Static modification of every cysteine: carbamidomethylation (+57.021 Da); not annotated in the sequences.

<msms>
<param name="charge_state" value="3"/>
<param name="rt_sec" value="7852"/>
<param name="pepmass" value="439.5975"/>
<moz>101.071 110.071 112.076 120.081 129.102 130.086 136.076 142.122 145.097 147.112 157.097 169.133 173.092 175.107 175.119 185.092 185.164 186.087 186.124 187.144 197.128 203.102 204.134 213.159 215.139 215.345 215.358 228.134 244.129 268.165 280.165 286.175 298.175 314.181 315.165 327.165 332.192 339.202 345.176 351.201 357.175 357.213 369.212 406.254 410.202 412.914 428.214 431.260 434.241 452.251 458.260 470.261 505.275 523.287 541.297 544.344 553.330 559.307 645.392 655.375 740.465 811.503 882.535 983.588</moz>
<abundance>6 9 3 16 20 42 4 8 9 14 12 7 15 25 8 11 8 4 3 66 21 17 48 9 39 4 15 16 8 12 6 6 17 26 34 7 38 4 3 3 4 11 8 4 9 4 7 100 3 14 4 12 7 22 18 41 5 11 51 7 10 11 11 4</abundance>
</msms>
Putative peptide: TTLTAALTIVQGK
Est. probability: 99%
Next best: none
Modified residues: none | Formula: C58H105N15O19 | Matched intensity: 80% | Bond coverage: 8 of 12 | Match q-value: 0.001 | Observed mass: 1315.771 Da
Peak annotations: 101.071 [immonium Q]; 129.102 [y1-H2O]; 130.086 [y1-NH3]; 145.097 [internal-TA-CO]; 147.112 [y1]; 173.092 [internal-TA]; 175.107 [a2]; 185.092 [b2-H2O]; 185.164 [internal-IV-CO]; 186.087 [internal-QG]; 186.124 [y2-H2O]; 187.144 [internal-TL-CO]; 197.128 [internal-TL-H2O]; 203.102 [b2]; 204.134 [y2]; 213.159 [internal-IV]; 215.139 [internal-TL]; 228.134 [internal-VQ]; 244.129 [internal-TAA]; 268.165 [internal-LTA-H2O]; 286.175 [internal-LTA]; 298.175 [b3-H2O]; 314.181 [y3-H2O]; 315.165 [y3-NH3]; 332.192 [y3]; 357.213 [internal-LTAA]; 406.254 [y8-H2O²⁺]; 431.260 [y4]; 470.261 [b5-H2O]; 541.297 [b6-H2O]; 544.344 [y5]; 559.307 [b6]; 645.392 [y6]; 740.465 [y7-H2O]; 811.503 [y8-H2O]; 882.535 [y9-H2O]; 983.588 [y10-H2O]

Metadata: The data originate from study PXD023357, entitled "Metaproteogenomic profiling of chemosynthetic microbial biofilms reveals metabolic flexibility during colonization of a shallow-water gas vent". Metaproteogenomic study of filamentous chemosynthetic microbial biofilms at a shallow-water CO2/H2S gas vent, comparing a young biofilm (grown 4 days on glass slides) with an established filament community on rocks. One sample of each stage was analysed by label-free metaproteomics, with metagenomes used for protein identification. Sample details: organism: microbial mat metagenome (Epsilon- and Gammaproteobacteria); material: filamentous microbial biofilm; setting: shallow-water marine gas vent, about 3 m depth; extract: total protein, Laemmli buffer and urea, in-gel trypsin digest; method: label-free nanoLC-MS/MS, C18, Q Exactive HF, data-dependent acquisition. The digest was prepared with trypsin.